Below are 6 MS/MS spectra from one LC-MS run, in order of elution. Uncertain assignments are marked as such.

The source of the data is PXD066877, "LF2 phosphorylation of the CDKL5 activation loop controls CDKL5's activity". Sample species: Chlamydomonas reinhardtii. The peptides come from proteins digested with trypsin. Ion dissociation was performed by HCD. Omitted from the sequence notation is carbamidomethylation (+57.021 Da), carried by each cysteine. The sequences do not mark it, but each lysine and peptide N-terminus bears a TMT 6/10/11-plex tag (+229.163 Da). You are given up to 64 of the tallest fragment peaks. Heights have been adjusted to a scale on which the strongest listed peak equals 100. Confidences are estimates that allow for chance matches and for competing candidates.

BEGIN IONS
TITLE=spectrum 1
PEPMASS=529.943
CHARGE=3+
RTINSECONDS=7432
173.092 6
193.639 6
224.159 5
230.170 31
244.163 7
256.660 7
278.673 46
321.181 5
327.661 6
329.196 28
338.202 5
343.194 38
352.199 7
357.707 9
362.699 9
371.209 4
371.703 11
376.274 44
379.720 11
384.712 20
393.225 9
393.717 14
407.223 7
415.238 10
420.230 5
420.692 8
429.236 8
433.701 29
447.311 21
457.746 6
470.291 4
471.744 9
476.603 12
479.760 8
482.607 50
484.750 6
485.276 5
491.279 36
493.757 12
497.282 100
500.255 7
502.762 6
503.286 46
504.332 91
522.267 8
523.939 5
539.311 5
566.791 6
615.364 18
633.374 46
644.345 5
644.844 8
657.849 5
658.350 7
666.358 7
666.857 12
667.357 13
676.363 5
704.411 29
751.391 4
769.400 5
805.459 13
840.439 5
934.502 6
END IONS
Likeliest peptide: RTS[Phospho]ETAEGAK
Chance of being right: 98%
Peaks accounted for: 173.092 = int TA; 193.639 = b1++; 224.159 = y2++; 230.170 = cleaved tag; 244.163 = b2++; 278.673 = b3-H3PO4++; 327.661 = b3++; 343.194 = b4-H3PO4++; 376.274 = y1+; 393.717 = b5-H3PO4++; 429.236 = b6-H3PO4++; 433.701 = b5-H2O++; 447.311 = y2+; 470.291 = b2-NH3+; 493.757 = b7-H3PO4++; 497.282 = p-H3PO4+++; 504.332 = y3+; 522.267 = b8-H3PO4++; 523.939 = p-H2O+++; 615.364 = y4-H2O+; 633.374 = y4+; 704.411 = y5+; 805.459 = y6+; 934.502 = y7+

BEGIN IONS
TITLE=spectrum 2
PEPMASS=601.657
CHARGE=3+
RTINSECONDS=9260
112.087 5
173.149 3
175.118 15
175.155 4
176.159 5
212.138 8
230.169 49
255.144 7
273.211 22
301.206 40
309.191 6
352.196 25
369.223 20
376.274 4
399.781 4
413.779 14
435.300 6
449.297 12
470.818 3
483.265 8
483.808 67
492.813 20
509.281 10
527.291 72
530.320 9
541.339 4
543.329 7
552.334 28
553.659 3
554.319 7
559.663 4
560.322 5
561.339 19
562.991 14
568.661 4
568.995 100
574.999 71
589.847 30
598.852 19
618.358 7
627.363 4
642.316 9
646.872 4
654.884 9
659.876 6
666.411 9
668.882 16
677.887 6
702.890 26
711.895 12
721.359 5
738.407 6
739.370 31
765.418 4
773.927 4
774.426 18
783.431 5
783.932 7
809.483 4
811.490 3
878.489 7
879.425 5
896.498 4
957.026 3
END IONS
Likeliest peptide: APAKAS[Phospho]PN[Deamidated]GTPPR
Chance of being right: 80%
Competing matches: something unlisted, probability 20%
Peaks accounted for: 112.087 = R-NH3 immonium; 175.118 = y1+; 230.169 = cleaved tag; 255.144 = y2-NH3+; 273.211 = a1+; 301.206 = b1+; 352.196 = y3-NH3+; 369.223 = y3+; 413.779 = b4++; 449.297 = b5++; 483.808 = b6-H3PO4++; 509.281 = y5-H2O+; 527.291 = y5+; 568.995 = p-H3PO4+++; 589.847 = b8-H3PO4++; 618.358 = b9-H3PO4++; 642.316 = y6+; 668.882 = b10-H3PO4++; 702.890 = y12-H3PO4++; 721.359 = y7-H2O+; 739.370 = y7+; 879.425 = y9-H3PO4+

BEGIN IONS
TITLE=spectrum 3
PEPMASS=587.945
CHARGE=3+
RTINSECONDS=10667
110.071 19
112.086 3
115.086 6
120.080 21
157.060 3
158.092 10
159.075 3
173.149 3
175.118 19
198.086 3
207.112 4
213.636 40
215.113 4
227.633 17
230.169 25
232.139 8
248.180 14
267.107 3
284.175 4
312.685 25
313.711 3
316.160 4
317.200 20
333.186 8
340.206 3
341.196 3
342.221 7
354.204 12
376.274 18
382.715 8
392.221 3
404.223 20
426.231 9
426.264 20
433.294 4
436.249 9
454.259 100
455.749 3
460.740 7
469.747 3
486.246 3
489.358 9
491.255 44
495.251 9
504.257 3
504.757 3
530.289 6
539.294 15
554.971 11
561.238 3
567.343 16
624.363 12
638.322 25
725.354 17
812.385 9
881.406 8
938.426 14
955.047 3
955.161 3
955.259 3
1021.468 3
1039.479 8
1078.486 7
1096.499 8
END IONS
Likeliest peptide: SHLGT[Phospho]GSSSFSATGR via the M+1 peak
Chance of being right: 60%
Competing matches: SHLGTGS[Phospho]SSFSATGR via the M+1 peak, probability 40%
These differ only in where the modification sits.
Peaks accounted for (best match): 110.071 = H immonium; 112.086 = R-NH3 immonium; 120.080 = F immonium; 158.092 = y1-NH3+; 159.075 = int SA; 175.118 = y1+; 215.113 = y2-NH3+; 227.633 = b2++; 230.169 = cleaved tag; 232.139 = y2+; 284.175 = b3++; 312.685 = b4++; 316.160 = y3-NH3+; 317.200 = b1+; 333.186 = y3+; 354.204 = b5-H3PO4++; 382.715 = b6-H3PO4++; 404.223 = y4+; 426.231 = b7-H3PO4++; 426.264 = a2+; 436.249 = b2-H2O+; 454.259 = b2+; 469.747 = b8-H3PO4++; 491.255 = y5+; 567.343 = b3+; 624.363 = b4+; 638.322 = y6+; 725.354 = y7+; 812.385 = y8+; 881.406 = y9-H2O+; 938.426 = y10-H2O+; 1039.479 = y11-H3PO4+; 1096.499 = y12-H3PO4+

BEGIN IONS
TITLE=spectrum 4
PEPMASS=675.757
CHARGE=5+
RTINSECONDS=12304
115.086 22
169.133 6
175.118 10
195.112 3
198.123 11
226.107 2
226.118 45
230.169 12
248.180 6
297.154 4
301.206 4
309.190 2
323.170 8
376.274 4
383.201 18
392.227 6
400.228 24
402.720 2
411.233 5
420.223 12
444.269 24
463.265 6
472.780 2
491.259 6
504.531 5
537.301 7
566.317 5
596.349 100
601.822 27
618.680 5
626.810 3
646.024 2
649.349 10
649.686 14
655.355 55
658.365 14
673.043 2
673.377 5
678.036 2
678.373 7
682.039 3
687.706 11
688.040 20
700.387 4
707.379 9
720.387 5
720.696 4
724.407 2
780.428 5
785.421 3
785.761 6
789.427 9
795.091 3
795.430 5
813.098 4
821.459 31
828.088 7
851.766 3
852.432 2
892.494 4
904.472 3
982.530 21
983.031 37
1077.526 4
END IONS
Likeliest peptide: AGGKDGEELPQRPST[Phospho]PPPQAPQPVPQR via the M+2 peak
Chance of being right: 75%
Competing matches: AGGKDGEELPQRPS[Phospho]TPPPQAPQPVPQR via the M+2 peak, probability 20%
These differ only in where the modification sits.
Peaks accounted for (best match): 175.118 = y1+; 195.112 = int PP; 198.123 = int PQ-CO; 226.118 = int PQ; 230.169 = cleaved tag; 297.154 = int PQA; 301.206 = b1+; 323.170 = int PPQ; 383.201 = y3-NH3+; 400.228 = y3+; 402.720 = y7-NH3++; 411.233 = y7++; 420.223 = int PPPQ; 444.269 = b5++; 472.780 = b6++; 491.259 = int PPPQA; 537.301 = b7++; 566.317 = b12+++; 596.349 = y5+; 601.822 = b8++; 658.365 = b9++; 707.379 = y6-NH3+; 724.407 = y6+; 821.459 = y7+; 892.494 = y8+; 982.530 = b15-H3PO4++; 983.031 = b15-H3PO4++ isotope

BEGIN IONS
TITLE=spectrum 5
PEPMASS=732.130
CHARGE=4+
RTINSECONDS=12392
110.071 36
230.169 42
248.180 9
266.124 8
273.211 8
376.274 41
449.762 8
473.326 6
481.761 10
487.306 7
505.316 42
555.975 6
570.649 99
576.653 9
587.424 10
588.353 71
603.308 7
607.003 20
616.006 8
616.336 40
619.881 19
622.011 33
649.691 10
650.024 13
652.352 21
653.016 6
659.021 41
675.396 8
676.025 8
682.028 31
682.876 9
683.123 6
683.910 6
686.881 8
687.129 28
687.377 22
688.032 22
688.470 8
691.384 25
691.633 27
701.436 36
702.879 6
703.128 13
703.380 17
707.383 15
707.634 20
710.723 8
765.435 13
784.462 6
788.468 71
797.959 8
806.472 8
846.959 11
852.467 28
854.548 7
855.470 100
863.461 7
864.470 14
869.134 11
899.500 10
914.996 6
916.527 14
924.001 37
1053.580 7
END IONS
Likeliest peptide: KTPS[Phospho]LRDQPMDHQSLM[Oxidation]EK via the M+1 peak
Chance of being right: 90%
Competing matches: KT[Phospho]PSLRDQPMDHQSLM[Oxidation]EK via the M+1 peak, probability 5%
These differ only in where the modification sits.
Peaks accounted for (best match): 110.071 = H immonium; 230.169 = cleaved tag; 376.274 = y1+; 481.761 = y6-H2O++; 487.306 = y2-H2O+; 505.316 = y2+; 587.424 = b1+; 588.353 = y3-CH4SO+; 603.308 = b11+++; 619.881 = b7-H3PO4++; 652.352 = y3+; 683.910 = b8-H3PO4++; 688.470 = b2+; 701.436 = y4-CH4SO+; 707.383 = p-H3PO4++++; 707.634 = p-H3PO4++++ isotope; 765.435 = y4+; 788.468 = y5-CH4SO+; 797.959 = b10-H3PO4++; 852.467 = y5+; 854.548 = b4-H3PO4+; 855.470 = b11-H3PO4++; 916.527 = y6-CH4SO+; 924.001 = b12-H3PO4++; 1053.580 = y7-CH4SO+

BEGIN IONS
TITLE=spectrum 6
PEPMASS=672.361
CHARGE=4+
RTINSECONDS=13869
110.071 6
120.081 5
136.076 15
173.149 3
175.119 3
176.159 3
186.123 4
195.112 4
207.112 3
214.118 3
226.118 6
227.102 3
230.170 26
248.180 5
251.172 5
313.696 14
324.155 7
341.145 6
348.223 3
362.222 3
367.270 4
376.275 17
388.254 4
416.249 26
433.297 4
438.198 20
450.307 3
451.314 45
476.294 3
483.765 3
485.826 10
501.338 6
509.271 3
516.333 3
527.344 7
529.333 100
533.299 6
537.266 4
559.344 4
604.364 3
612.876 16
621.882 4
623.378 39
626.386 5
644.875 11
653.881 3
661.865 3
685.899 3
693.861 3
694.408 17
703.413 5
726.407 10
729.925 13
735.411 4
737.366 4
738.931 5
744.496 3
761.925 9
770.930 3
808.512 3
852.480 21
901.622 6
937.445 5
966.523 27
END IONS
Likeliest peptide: WLPPENVAYGNM[Oxidation]S[Phospho]PAKK via the M+1 peak
Chance of being right: 99%
Peaks accounted for: 136.076 = Y immonium; 186.123 = int NV-CO; 195.112 = int PP; 214.118 = int NV; 227.102 = int PE; 230.170 = cleaved tag; 324.155 = int PPE; 341.145 = int PEN; 367.270 = y2++; 376.275 = y1+; 388.254 = a1+; 416.249 = b1+; 438.198 = int PPEN; 451.314 = y4++; 485.826 = y5-H3PO4++; 501.338 = a2+; 529.333 = b2+; 537.266 = int PPENV; 559.344 = y6-H3PO4++; 626.386 = b3+; 644.875 = y8-H3PO4++; 661.865 = y8-CH4SO++; 693.861 = y8++; 726.407 = y9-H3PO4++; 761.925 = y10-H3PO4++; 852.480 = b5+; 901.622 = y4+; 966.523 = b6+